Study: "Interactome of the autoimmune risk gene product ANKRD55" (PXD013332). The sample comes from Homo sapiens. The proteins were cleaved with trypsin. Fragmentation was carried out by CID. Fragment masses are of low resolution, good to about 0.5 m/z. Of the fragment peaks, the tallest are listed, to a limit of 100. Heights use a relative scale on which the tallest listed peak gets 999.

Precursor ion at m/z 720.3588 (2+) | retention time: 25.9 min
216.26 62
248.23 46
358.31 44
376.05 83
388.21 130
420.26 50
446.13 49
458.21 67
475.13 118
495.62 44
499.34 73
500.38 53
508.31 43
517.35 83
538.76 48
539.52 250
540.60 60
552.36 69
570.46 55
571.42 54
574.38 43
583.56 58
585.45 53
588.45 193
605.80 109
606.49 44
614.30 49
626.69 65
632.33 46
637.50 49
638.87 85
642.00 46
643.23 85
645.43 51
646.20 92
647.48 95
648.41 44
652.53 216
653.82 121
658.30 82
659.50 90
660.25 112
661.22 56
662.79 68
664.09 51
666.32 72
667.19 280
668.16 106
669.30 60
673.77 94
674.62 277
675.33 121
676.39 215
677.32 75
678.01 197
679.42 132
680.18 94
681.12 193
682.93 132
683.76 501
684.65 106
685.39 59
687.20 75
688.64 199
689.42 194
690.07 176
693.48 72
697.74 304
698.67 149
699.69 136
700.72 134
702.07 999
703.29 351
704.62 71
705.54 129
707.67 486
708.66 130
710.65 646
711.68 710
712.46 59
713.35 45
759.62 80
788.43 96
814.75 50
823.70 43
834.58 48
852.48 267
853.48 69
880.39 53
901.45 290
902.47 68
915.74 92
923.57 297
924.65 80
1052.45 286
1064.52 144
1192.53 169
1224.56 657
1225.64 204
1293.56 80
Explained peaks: {"248.23": "y2", "376.05": "y3", "539.52": "y4", "652.53": "y5", "852.48": "y7", "923.57": "y8", "1052.45": "y9", "1224.56": "y10", "216.26": "b2", "388.21": "b3", "517.35": "b4", "588.45": "b5", "788.43": "b7", "901.45": "b8", "1064.52": "b9", "1192.53": "b10", "1293.56": "b11", "647.48": "b11^2", "358.31": "y3-H2O", "834.58": "y7-H2O", "499.34": "b4-H2O", "570.46": "b5-H2O", "711.68": "prec-H2O^2", "540.60": "y4 iso1", "853.48": "y7 iso1", "902.47": "b8 iso1", "924.65": "y8 iso1", "1225.64": "y10 iso1"}
Best candidate: SKD(cam)EAEALYQTK
ID confidence: 90%
Bond coverage: 9 of 11 | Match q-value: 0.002 | Protein match: Keratin, type II cytoskeletal 1b (KRT77, Q7Z794) | Position in protein: 349-360 | Neutral mass: 1438.703 Da | Order not shown by the fragments: S1-K2, E6-A7